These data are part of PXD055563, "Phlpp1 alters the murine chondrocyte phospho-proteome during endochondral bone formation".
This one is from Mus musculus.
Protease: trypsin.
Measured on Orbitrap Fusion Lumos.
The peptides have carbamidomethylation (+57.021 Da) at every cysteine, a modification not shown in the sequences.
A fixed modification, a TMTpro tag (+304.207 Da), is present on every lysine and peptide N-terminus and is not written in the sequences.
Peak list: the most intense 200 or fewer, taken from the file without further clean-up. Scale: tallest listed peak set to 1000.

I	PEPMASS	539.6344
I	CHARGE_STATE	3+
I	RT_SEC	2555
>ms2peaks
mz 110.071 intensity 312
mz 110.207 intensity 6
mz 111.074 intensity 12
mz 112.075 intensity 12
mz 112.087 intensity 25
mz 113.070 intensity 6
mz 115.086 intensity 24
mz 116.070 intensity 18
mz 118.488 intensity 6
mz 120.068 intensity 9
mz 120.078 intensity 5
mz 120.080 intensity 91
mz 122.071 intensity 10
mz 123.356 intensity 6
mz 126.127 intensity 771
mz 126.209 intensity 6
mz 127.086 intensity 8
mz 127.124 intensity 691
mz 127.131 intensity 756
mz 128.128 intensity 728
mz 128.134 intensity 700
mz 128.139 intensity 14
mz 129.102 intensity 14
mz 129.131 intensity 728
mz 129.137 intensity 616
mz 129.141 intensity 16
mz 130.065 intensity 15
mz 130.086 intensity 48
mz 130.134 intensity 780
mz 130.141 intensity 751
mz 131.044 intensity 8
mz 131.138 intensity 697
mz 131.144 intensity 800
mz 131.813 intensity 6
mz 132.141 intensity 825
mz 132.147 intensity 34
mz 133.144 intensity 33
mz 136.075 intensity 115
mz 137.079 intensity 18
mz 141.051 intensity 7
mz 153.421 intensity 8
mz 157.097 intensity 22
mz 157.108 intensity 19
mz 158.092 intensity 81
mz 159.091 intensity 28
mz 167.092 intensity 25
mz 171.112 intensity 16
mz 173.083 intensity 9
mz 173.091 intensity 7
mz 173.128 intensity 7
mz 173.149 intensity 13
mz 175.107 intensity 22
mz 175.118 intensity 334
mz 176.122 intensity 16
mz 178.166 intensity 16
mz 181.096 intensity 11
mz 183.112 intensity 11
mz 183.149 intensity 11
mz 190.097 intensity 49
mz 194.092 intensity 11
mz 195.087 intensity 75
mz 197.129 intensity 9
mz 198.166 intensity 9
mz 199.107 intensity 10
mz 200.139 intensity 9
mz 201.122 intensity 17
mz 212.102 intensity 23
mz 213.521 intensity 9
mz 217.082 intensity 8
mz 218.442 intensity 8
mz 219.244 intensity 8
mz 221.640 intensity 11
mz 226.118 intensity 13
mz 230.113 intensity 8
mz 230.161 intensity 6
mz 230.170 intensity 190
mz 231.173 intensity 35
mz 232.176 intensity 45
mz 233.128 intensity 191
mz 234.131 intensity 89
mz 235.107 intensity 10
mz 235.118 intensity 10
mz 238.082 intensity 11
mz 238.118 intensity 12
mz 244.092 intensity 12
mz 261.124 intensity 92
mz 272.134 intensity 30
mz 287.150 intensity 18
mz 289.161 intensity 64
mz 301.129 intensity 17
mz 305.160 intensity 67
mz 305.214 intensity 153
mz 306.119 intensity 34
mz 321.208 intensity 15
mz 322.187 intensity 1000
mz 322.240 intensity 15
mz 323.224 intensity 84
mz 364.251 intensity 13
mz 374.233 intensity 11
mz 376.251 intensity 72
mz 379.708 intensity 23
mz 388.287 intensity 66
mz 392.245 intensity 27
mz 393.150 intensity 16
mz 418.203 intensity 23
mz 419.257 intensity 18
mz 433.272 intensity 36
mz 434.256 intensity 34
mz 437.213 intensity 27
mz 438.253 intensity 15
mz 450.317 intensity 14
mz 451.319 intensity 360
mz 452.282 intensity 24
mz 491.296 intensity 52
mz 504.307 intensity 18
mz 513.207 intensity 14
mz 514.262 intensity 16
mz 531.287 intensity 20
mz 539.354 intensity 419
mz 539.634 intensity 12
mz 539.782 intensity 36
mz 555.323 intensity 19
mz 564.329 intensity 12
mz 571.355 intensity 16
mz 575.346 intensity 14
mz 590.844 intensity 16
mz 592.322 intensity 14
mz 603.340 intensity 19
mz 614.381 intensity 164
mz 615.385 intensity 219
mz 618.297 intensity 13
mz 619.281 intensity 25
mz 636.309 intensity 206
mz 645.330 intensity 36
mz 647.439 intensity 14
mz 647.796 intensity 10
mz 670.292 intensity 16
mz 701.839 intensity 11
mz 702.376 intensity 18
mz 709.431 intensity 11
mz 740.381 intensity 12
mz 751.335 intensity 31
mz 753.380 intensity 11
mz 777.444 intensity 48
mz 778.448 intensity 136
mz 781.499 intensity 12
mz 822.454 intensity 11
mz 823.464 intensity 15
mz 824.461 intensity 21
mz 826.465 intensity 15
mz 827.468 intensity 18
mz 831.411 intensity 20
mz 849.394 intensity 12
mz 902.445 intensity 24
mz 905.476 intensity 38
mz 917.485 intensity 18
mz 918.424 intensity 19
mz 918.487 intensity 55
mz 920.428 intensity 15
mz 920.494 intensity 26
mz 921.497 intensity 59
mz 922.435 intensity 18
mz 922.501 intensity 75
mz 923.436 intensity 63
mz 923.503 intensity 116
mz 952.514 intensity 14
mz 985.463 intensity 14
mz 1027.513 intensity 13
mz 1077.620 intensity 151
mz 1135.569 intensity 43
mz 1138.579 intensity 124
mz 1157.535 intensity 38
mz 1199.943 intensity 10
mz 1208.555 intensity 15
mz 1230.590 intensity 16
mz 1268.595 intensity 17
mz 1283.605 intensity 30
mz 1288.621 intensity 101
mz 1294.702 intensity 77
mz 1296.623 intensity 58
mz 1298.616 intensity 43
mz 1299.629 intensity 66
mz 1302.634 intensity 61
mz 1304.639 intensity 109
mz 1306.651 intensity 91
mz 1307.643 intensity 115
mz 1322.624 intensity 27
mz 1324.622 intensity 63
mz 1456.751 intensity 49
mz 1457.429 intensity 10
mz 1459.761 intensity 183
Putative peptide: EKDQADFR
Estimated probability: 99%
Mods: only the fixed ones | Calculated mass: 1615.8815 Da | Mass error: -0.1 ppm | Matched intensity: 64% | Bond coverage: 7 of 7 | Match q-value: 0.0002 | From protein: Far upstream element (FUSE) binding protein 3 (Fubp3, Q3TIX6) | Residues: 234-241 | Taxon: Mus musculus | Observed mass: 1615.881 Da | Residues the ladder does not order: none
Peaks accounted for: Imm-R-NH3 at 112.09, Imm-F at 120.08, reporter at 126.13, reporter at 127.12, reporter at 127.13, reporter at 128.13, reporter at 128.13, reporter at 128.14, reporter at 129.13, reporter at 129.14, reporter at 129.14, reporter at 130.13, reporter at 130.14, reporter at 131.14, reporter at 131.14, reporter at 132.14, reporter at 132.15, reporter at 133.14, y1-H2O at 157.11, y1-NH3 at 158.09, y1 at 175.12, y1 iso1 at 176.12, y2-NH3 at 305.16, cleaved tag at 305.21, y2 at 322.19, b1 at 434.26, y3 at 437.21, b3 2+ at 491.30, p 3+ at 539.63, b4 2+ at 555.32, b5 2+ at 590.84, y7 2+ at 592.32, y5-H2O at 618.30, y5-NH3 at 619.28, y5 at 636.31, y6 at 751.34
Probably mixed in: HGESAWNLENR, 3+, precursor 539.61. Ions: y2 at 289.16, y3 at 418.20, y4 at 531.29, y5 at 645.33, y6 at 831.41, y7 at 902.45